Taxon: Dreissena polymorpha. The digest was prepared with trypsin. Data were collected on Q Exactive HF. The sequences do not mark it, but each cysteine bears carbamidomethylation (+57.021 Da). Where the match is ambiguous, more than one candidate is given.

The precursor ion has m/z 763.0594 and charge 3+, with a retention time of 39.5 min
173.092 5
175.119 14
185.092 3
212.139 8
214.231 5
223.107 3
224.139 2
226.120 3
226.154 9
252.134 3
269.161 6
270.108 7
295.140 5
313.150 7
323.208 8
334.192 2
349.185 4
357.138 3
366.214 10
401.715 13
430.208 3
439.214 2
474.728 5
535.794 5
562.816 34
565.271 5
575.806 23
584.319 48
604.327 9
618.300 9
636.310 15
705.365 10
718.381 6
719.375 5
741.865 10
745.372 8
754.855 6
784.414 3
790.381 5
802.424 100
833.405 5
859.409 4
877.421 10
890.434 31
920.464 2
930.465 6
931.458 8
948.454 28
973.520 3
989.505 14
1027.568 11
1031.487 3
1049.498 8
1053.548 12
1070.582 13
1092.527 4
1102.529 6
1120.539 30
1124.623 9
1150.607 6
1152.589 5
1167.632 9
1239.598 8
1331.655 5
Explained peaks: y1 175.119 | y6 604.327 | y7 705.365 | y8 802.424 | y8^2+ 401.715 | y9 973.520 | y10 1070.582 | y10^2+ 535.794 | y11 1167.632 | y11^2+ 584.319 | b2 173.092 | b8 790.381 | b9 877.421 | b9^2+ 439.214 | b11 1049.498 | b12 1120.539 | y8-H2O 784.414 | y10-NH3 1053.548 | y11-NH3 1150.607 | y11-NH3^2+ 575.806 | b3-H2O 252.134 | b6-NH3 565.271 | b7-NH3 636.310 | b9-H2O 859.409 | b9-H2O^2+ 430.208 | b11-H2O 1031.487 | b12-H2O 1102.529 | b17-H2O^2+ 833.405 | int(PS) 185.092 | int(QP) 226.120 | int(PK[+43.0058]) 269.161 | int(PSQ-H2O) 295.140 | int(PSQ) 313.150 | int(PPK[+43.0058]) 366.214 | int(PSQPAH) 618.300
Rank 1: TAPSQPAHSTAAPPK[+43.0058]PTGMGAIR
Match confidence: very likely, 85%
Modifications: carbamylation on K15
Formula: C97H159N31O31S
Error: +1.1 ppm
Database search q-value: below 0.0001
Source protein: PDZ and LIM domain protein Zasp (DPMN_030916, A0A9D4RGT9)
Position in protein: 253-275
Protein's organism: Dreissena polymorpha
Precursor neutral mass: 2286.156 Da
Order taken from the database: T1-A2, P3-H8, T10-A11, G18-I22